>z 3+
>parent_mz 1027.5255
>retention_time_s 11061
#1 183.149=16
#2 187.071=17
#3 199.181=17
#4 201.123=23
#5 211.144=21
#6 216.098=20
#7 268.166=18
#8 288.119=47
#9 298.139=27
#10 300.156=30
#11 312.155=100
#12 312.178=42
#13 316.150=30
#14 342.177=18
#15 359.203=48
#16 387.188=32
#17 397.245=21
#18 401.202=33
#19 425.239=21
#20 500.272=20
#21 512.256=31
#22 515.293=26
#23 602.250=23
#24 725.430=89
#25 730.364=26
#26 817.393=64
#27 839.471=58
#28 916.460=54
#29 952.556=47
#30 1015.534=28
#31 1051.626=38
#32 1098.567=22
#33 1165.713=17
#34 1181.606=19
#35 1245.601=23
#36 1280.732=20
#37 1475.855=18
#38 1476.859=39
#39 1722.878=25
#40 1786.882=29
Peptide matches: {"ILPIEDM(ox)PFMEDGTPVDIVLNPLGVPSR": "uncertain", "ILPIEDMPFM(ox)EDGTPVDIVLNPLGVPSR": "outside chance"}
Protein match: DNA-directed RNA polymerase subunit beta (rpoB, Q8KG15)
Ion assignments for the leading candidate:
359.203 y3
515.293 y5
725.430 y7
839.471 y8
952.556 y9
1051.626 y10
1475.855 y14
342.177 y3-NH3
199.181 a2
268.166 PLG internal
312.155 PVD internal
425.239 PVDI internal
602.250 PIEDM(ox) internal
Apparently also in the isolation window: VTDALITNFQQPETTLM(ox)M(ox)VVSAFAEHR (3+), giving b2 201.123, y2 312.178, b3 316.150, b4 387.188, b5 500.272, y4 512.256, y6 730.364, y7 817.393, y8 916.460, y9 1015.534

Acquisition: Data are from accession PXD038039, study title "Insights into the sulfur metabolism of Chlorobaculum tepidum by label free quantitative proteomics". The origin of the sample is Chlorobaculum tepidum TLS. Sample conditions: material: whole cell lysate; time: 20 hours post incubation. Protease for the digest: trypsin. Fragmentation type: HCD.